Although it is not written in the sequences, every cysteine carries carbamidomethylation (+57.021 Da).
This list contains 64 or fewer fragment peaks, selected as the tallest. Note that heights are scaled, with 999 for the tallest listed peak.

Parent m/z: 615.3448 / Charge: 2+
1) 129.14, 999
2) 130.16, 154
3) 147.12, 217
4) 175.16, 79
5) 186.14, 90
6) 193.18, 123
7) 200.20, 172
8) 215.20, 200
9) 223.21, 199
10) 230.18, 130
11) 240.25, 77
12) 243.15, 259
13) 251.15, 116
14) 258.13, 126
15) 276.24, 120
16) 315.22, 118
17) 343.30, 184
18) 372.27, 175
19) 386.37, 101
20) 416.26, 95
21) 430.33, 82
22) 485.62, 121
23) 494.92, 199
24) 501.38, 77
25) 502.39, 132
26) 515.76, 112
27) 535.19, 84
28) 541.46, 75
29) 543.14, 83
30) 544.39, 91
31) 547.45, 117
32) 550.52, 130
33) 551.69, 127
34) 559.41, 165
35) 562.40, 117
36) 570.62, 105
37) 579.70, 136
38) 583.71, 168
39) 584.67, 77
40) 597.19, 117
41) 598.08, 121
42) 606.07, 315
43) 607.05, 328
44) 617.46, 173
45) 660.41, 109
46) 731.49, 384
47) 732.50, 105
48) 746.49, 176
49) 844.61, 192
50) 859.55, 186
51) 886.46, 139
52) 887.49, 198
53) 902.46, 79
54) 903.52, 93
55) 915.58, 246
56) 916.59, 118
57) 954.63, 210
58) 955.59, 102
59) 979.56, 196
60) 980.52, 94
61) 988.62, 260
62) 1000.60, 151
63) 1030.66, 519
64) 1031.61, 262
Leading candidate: AKDAIALRDEK
Match confidence: confident
Modifications: none | Formula: C52H92N16O18 | Theoretical neutral mass: 1228.6776 Da | Share of listed intensity explained: 41% | From protein: Tropomyosin (A0A913XTS2) | Precursor neutral mass: 1228.675 Da | Order not fixed by the main ion series: A1-K2, R8-D9
Fragment matches: 129.14: y1-H2O | 147.12: y1 | 200.20: b2 | 276.24: y2 | 315.22: b3 | 386.37: b4 | 547.45: y4 | 606.07: prec-H2O(2+) | 660.41: y5 | 731.49: y6 | 732.50: y6 isotope | 844.61: y7 | 915.58: y8 | 916.59: y8 isotope | 954.63: b9 | 955.59: b9 isotope | 1030.66: y9 | 1031.61: y9 isotope

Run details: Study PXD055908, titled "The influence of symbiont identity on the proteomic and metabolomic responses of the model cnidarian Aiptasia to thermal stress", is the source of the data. Sample source (organism): Exaiptasia diaphana. Protease: trypsin. Acquired on Orbitrap Fusion Lumos with HCD. Fragment masses are of low resolution, good to about 0.5 m/z.